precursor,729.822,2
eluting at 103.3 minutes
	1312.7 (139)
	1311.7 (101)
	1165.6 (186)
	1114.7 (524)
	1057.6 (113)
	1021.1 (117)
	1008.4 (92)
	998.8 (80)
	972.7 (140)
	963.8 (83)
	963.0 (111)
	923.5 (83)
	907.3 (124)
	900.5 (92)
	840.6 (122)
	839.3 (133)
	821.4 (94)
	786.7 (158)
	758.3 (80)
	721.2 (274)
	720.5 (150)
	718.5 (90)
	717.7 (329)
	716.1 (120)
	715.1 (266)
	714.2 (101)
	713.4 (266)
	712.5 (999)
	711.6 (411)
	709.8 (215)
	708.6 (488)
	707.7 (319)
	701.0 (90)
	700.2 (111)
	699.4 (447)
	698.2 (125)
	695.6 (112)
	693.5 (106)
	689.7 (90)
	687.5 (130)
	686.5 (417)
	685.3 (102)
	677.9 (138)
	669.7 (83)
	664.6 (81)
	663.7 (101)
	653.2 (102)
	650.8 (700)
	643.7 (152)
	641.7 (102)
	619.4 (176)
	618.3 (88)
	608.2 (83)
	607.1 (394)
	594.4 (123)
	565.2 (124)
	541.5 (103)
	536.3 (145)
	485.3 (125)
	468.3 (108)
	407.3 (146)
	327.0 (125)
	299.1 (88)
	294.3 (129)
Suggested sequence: [+43.0058]-DSVGDDQYEIFK
Estimated probability: 70%
Peaks accounted for:
ion	m/z
y2	294.3
y3	407.3
y4	536.3
y11^2	650.8
y5	699.4
y5+i	700.2
precursor-H2O^2	721.2
b8	923.5
y8	1057.6
y9	1114.7
b10	1165.6
b11	1312.7

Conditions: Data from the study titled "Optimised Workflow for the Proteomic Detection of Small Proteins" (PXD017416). The sample derives from Bacillus subtilis subsp. subtilis str. 168. Recorded for this sample: strain: 168 trp+; material: cells; extract: Lys-C digest; method: LTQ Orbitrap Elite, CID. The experiment used CID for fragmentation. Fragment masses are of low resolution, good to about 0.5 m/z.